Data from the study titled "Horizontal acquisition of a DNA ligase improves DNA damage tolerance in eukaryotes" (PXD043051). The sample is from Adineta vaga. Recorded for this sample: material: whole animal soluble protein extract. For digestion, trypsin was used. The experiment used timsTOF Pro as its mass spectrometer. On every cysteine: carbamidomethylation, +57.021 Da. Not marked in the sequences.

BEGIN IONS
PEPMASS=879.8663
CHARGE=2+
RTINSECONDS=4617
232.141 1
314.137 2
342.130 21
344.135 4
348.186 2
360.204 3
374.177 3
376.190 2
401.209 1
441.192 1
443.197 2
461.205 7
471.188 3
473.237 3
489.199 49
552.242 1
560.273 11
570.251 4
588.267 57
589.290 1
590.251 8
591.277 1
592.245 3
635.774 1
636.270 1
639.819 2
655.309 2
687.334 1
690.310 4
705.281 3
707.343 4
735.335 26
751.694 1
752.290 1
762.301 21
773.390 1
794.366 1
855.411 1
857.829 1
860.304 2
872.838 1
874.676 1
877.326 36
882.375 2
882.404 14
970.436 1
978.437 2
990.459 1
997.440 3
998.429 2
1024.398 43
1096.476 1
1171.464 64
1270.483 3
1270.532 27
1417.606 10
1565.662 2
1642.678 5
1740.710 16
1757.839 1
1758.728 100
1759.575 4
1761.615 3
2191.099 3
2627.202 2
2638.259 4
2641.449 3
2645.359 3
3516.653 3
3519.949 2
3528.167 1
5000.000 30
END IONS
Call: DPEFVFFDGDDDQGR (very high, 99%)
Elemental formula: C77H103N19O29
Calculated mass: 1757.7169 Da
Mass error: +0.6 ppm
Explained intensity: 80%
Bonds covered: 10 of 14
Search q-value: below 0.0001
Neutral mass: 1757.718 Da
Order not fixed by the main ion series: D1-E3, G14-R15
Assignments: 232.141 y2, 314.137 a3, 342.130 b3, 360.204 y3, 376.190 EFV internal, 461.205 a4, 471.188 b4-H2O, 473.237 PEFV internal, 489.199 b4, 560.273 a5, 570.251 b5-H2O, 588.267 b5, 590.251 y5, 635.774 y11++, 636.270 y11++ 13C, 705.281 y6, 707.343 a6, 735.335 b6, 762.301 y7, 860.304 y8-NH3, 877.326 y8, 882.404 b7, 997.440 b8, 1024.398 y9, 1171.464 y10, 1270.532 y11, 1417.606 y12, 1758.728 precursor